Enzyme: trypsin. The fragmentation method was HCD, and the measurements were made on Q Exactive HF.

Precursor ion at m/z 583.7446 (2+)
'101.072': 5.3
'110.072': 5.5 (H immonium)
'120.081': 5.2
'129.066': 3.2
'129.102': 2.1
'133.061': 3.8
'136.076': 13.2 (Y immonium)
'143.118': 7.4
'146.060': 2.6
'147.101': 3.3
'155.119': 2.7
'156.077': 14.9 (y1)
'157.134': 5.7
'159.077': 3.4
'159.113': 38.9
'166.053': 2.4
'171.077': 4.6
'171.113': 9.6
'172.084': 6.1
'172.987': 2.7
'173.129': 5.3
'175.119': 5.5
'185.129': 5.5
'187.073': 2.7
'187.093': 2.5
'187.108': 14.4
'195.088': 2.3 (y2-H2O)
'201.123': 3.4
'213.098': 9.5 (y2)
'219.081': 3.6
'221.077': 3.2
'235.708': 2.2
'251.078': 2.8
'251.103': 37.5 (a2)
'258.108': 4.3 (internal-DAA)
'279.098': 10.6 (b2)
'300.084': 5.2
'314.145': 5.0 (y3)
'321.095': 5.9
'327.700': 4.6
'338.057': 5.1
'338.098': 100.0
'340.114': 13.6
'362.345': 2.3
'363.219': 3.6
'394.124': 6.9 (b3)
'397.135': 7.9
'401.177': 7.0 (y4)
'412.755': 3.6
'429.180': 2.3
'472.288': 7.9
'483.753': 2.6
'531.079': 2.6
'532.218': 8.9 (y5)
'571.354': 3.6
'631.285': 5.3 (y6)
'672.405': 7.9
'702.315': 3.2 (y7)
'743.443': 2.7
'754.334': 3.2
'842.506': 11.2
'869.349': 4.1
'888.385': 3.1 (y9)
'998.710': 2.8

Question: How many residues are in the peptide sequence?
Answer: It contains 11 residues.

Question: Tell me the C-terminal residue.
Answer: H (histidine).

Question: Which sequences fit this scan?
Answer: DYDAAVMSTGH
How sure: 0.99